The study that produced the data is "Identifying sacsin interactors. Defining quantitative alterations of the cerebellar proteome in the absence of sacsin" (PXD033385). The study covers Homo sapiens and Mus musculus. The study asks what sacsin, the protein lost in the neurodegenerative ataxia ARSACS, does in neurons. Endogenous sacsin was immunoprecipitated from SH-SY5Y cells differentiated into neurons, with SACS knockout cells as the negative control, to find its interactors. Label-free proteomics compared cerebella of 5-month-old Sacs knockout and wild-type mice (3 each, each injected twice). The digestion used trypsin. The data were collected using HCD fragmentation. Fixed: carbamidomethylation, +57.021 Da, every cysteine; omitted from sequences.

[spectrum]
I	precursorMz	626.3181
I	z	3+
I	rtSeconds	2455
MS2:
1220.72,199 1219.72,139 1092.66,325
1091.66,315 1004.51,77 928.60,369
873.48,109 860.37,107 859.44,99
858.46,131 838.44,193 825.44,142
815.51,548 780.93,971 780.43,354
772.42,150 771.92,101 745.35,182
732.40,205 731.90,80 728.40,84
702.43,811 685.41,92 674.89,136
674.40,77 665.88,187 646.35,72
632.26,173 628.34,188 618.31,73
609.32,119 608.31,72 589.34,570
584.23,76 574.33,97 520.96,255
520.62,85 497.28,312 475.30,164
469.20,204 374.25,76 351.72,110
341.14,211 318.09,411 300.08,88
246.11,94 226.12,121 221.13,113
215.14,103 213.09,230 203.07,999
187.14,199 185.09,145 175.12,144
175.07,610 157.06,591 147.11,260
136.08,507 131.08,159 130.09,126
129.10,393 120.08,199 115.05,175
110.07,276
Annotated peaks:
ion	m/z
b2	203.07
y6	702.43
a2	175.07
y5	589.34
y7	815.51
immonium Y	136.08
b3	318.09
y1-H2O	129.10
y8	928.60
y13²⁺	780.43
y9 iso1	1092.66
y9	1091.66
y1	147.11
internal-DP	213.09
internal-PDQ	341.14
internal-PDQQ	469.20
y10 iso1	1220.72
y11-NH3²⁺	665.88
internal-PDQQYL	745.35
internal-PDQQY	632.26
y4	475.30
y13-NH3²⁺ iso1	772.42
internal-DP-CO	185.09
y10	1219.72
y1-NH3	130.09
y6²⁺	351.72
y13-NH3²⁺	771.92
b3-H2O	300.08
y13³⁺	520.62
y12²⁺	731.90
y3	374.25
Likeliest peptide: SDDPDQQYLILNTARK
Assignment confidence: very strong, 99%
Mods: none | Elemental formula: C80H129N23O29 | Intensity explained: 61% | Organism: Mus musculus | Neutral mass: 1875.932 Da